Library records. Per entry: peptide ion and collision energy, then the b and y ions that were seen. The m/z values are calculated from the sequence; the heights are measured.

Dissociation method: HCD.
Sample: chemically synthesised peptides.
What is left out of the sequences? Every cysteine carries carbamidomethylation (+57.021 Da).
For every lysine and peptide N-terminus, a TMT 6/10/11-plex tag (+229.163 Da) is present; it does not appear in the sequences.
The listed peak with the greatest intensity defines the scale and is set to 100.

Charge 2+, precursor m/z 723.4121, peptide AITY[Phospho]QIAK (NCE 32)
301.207	100	b1
376.276	84	y1
414.291	88	b2
447.313	68	y2
515.339	28	b3
516.770	3	y6²⁺
560.397	29	y3
573.312	4	y7²⁺
688.456	27	y4
758.369	14	b4
886.427	32	b5
931.485	20	y5
999.511	33	b6
1032.533	52	y6
1070.548	29	b7
1145.617	32	y7

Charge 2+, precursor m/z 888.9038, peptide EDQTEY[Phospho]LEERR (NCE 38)
175.119	100	y1
331.220	33	y2
359.213	31	b1
460.263	13	y3
474.240	96	b2
589.305	3	y4
602.298	17	b3
652.288	1	y9²⁺
702.389	2	y5
703.346	9	b4
801.848	14	b10²⁺
832.389	35	b5
945.419	3	y6
1074.462	2	y7
1075.418	6	b6
1175.509	1	y8
1188.502	4	b7
1317.545	4	b8
1446.588	3	b9

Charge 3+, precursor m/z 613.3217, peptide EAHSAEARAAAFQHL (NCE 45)
132.102	6	y1
269.161	95	y2
284.158	35	b3²⁺
327.674	37	b4²⁺
359.213	100	b1
363.193	10	b5²⁺
379.203	6	y7²⁺
427.714	38	b6²⁺
430.250	92	b2
463.232	21	b7²⁺
541.283	33	b8²⁺
567.309	37	b3
576.802	18	b9²⁺
612.320	64	b10²⁺
647.839	89	b11²⁺
654.341	23	b4
721.373	33	b12²⁺
725.378	13	b5
785.402	18	b13²⁺
854.421	30	b6
925.458	15	b7
1113.580	6	y10
1184.617	7	y11

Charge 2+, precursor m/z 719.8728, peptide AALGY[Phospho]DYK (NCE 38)
301.207	72	b1
372.244	86	b2
376.276	44	y1
485.328	45	b3
539.339	100	y2
542.350	20	b4
654.366	15	y3
785.380	11	b5
897.396	6	y4
900.407	49	b6
954.417	29	y5
1063.470	8	b7
1067.501	20	y6
1138.538	17	y7

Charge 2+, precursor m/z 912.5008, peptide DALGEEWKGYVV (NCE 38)
345.197	88	b1
416.234	75	b2
529.318	49	b3
586.340	22	b4
694.385	62	b8²⁺
715.382	42	b5
722.895	62	b9²⁺
794.497	28	y5
804.427	100	b10²⁺
844.425	65	b6
853.961	53	b11²⁺
980.577	26	y6
1030.504	21	b7
1109.619	17	y7
1238.662	5	y8
1295.683	23	y9
1408.767	8	y10
1479.804	13	y11

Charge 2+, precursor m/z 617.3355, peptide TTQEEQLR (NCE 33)
175.119	100	y1
288.203	8	y2
331.218	29	b1
416.262	45	y3
432.266	11	b2
545.304	43	y4
560.324	28	b3
689.367	55	b4
802.405	10	y6
818.409	49	b5
903.453	27	y7
946.468	49	b6
1059.552	22	b7

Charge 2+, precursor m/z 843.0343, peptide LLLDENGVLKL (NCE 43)
343.254	100	b1
456.338	61	b2
489.360	37	y2
569.422	20	b3
602.444	25	y3
684.449	43	b4
701.512	4	y4
758.534	10	y5
777.487	3	b10²⁺
813.492	12	b5
872.577	6	y6
927.535	9	b6
984.556	19	b7
1001.619	8	y7
1083.625	10	b8
1116.646	6	y8
1196.709	5	b9
1229.730	5	y9
1342.814	3	y10

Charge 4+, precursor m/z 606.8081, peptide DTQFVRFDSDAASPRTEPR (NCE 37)
175.119	18	y1
272.172	100	y2
345.197	7	b1
378.212	3	y6²⁺
446.245	3	b2
488.774	6	b6²⁺
492.765	32	y9²⁺
502.262	5	y4
562.309	1	b7²⁺
574.303	15	b3
593.794	11	y11²⁺
619.822	19	b8²⁺
641.657	5	b15³⁺
651.308	5	y12²⁺
663.338	3	b9²⁺
675.339	3	b16³⁺
694.012	5	y18³⁺
718.354	39	b17³⁺
720.852	49	b10²⁺
724.842	7	y13²⁺
750.704	3	b18³⁺
756.370	22	b11²⁺
791.889	8	b12²⁺
820.440	3	b5
835.405	4	b13²⁺

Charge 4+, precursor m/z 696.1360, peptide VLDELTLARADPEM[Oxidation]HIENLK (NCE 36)
329.239	5	b1
376.276	23	y1
442.323	2	b2
489.360	14	y2
491.798	8	y6²⁺
557.350	10	b3
565.315	3	y7²⁺
603.403	30	y3
620.877	3	b9²⁺
656.395	2	b10²⁺
678.363	10	y9²⁺
684.033	2	b16³⁺
686.392	10	b4
713.909	100	b11²⁺
727.047	3	b17³⁺
732.445	73	y4
762.435	3	b12²⁺
765.061	2	b18³⁺
799.476	5	b5
818.435	1	y19³⁺
826.956	57	b13²⁺
845.529	25	y5
900.474	43	b14²⁺
969.004	8	b15²⁺
982.588	4	y6
1426.810	1	b11

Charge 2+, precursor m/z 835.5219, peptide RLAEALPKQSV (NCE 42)
386.271	66	b1
442.282	4	b6²⁺
486.308	4	y7²⁺
499.355	9	b2
570.393	13	b3
669.437	20	b8²⁺
690.435	11	y4
699.435	54	b4
733.466	22	b9²⁺
770.472	33	b5
776.982	11	b10²⁺
787.488	100	y5
883.556	28	b6
900.572	10	y6
971.609	11	y7
980.609	6	b7
1171.688	8	y9
1284.772	10	y10

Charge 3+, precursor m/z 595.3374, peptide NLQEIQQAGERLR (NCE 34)
175.119	33	y1
222.656	15	y3²⁺
287.177	1	y4²⁺
288.203	10	y2
315.688	3	y5²⁺
344.213	32	b1
351.206	5	y6²⁺
415.236	3	y7²⁺
444.304	5	y3
457.297	41	b2
479.265	6	y8²⁺
535.807	16	y9²⁺
585.356	53	b3
600.328	3	y10²⁺
630.368	9	y5
664.357	5	y11²⁺
701.405	12	y6
714.398	100	b4
720.900	8	y12²⁺
748.905	10	b11²⁺
805.447	9	b12²⁺
827.482	24	b5
829.464	11	y7
955.541	10	b6
957.522	9	y8
1070.607	3	y9
1083.600	2	b7
1199.649	2	y10
1340.701	2	b10

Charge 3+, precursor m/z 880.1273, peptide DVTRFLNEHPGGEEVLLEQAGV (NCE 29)
118.086	6	y1
175.108	11	y2
246.145	10	y3
345.197	8	b1
374.203	11	y4
602.830	11	b8²⁺
671.359	76	b9²⁺
719.886	6	b10²⁺
748.396	5	b11²⁺
841.428	32	b13²⁺
905.950	76	b14²⁺
955.484	97	b15²⁺
1012.026	100	b16²⁺
1068.568	46	b17²⁺
1133.089	59	b18²⁺
1197.119	13	b19²⁺
1204.652	6	b8
1297.663	8	y13
1341.711	13	b9

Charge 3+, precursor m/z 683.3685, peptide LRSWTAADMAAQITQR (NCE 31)
175.119	19	y1
250.181	3	b2²⁺
293.697	3	b3²⁺
303.178	3	y2
404.225	14	y3
437.261	8	b5²⁺
472.779	11	b6²⁺
508.298	11	b7²⁺
517.309	19	y4
565.811	100	b8²⁺
631.332	22	b9²⁺
645.368	16	y5
666.850	30	b10²⁺
702.369	16	b11²⁺
716.405	27	y6
766.398	16	b12²⁺
787.442	22	y7
918.483	19	y8
1033.510	8	y9
1104.547	3	y10
1130.616	5	b8